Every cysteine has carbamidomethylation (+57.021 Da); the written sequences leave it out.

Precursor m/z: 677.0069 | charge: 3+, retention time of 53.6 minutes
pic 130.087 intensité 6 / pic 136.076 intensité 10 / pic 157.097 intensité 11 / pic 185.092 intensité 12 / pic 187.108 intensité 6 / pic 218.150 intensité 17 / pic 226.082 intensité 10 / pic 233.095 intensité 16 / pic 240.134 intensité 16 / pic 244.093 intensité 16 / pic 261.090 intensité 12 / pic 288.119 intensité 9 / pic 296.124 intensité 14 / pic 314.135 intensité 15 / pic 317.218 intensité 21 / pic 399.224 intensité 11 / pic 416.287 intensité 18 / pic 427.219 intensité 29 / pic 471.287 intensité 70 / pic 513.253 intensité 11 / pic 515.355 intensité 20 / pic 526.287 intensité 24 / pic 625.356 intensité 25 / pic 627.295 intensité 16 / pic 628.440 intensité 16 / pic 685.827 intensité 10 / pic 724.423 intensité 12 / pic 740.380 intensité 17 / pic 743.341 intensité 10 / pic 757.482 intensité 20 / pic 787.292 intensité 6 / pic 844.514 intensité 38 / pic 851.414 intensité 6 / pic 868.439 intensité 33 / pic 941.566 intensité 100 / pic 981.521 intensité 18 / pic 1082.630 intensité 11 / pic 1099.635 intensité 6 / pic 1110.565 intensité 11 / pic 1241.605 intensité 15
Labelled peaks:
- 218.15: y2 +AK
- 317.22: y3 +V
- 416.29: y4 +V
- 515.36: y5 +V
- 628.44: y6 +I
- 757.48: y7 +E
- 844.51: y8 +S
- 941.57: y9 +P
- 471.29: y9^2
- 1099.64: y11 +GT
- 187.11: b2 +VS
- 130.09: y1-NH3
- 240.13: b3-H2O
- 157.10: internal PS-CO
- 185.09: internal PS
- 226.08: internal EN-H2O
- 244.09: internal EN
- 288.12: internal SAE
- 296.12: internal PSE-H2O
- 314.14: internal PSE
- 427.22: internal PSEI
- 526.29: internal PSEIV
- 625.36: internal PSEIVV
Interpretation: VSAENENGEGTPSEIVVVAK (confidence 99%)
Modifications: none
Theoretical neutral mass: 2028.0011 Da
Error: -1.1 ppm
Explained intensity: 70%
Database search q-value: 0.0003
Source protein: Titin (Ttn, A2ASS6)
Neutral mass: 2027.999 Da
Residues whose order the peaks leave open: V1-S2, A3-E9, G10-T11, A19-K20

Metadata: The origin of the sample is Mus musculus. Experimental condition: material: soleus muscle fiber sarcoplasm, laser-microdissected; extract: tryptic digest. Digestion enzyme: trypsin. The spectra were recorded on Q Exactive.